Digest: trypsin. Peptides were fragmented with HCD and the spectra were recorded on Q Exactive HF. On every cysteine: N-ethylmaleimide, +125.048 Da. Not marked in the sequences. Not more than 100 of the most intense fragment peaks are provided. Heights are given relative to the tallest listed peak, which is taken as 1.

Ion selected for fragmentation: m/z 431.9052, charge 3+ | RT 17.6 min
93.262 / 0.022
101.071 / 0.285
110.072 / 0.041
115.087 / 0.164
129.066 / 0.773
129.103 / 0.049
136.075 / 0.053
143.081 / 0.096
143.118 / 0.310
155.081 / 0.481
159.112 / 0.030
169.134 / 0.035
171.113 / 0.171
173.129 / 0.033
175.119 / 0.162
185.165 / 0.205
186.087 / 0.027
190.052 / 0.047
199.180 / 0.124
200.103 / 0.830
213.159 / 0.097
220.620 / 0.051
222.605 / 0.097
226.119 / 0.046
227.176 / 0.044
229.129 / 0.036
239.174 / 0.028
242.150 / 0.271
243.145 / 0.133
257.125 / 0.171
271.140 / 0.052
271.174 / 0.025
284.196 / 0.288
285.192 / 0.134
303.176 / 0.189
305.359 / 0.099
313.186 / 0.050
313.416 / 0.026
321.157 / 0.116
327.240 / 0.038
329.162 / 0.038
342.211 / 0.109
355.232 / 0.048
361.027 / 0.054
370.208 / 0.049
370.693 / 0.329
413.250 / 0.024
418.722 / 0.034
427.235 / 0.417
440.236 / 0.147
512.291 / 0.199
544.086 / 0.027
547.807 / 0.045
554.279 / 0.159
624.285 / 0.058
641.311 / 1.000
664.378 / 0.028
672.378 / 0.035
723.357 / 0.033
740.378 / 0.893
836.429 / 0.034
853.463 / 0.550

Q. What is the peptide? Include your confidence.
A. AGAAGIIVSNHGAR (0.99)

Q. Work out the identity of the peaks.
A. a2 (101.071); imm H (110.072); AA-CO internal (115.087); b2 (129.066); AA internal (143.081); GI-CO internal (143.118); GI internal (171.113); y1 (175.119); IV-CO internal (185.165); II-CO internal (199.180); b3 (200.103); IV internal (213.159); y4++ (220.620); II internal (227.176); y2-NH3 (229.129); AGI internal (242.150); a4 (243.145); GAAG internal (257.125); b4 (271.140); GII internal (284.196); y3 (303.176); AAGI internal (313.186); y6++ (321.157); AGII internal (355.232); y7++ (370.693); y8-NH3++ (418.722); y8++ (427.235); y4 (440.236); y10++ (512.291); y11++ (547.807); y5 (554.279); y6-NH3 (624.285); y6 (641.311); y7-NH3 (723.357); y7 (740.378); y8-NH3 (836.429); y8 (853.463)

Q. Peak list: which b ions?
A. b2, b3 and b4.

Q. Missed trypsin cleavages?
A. None.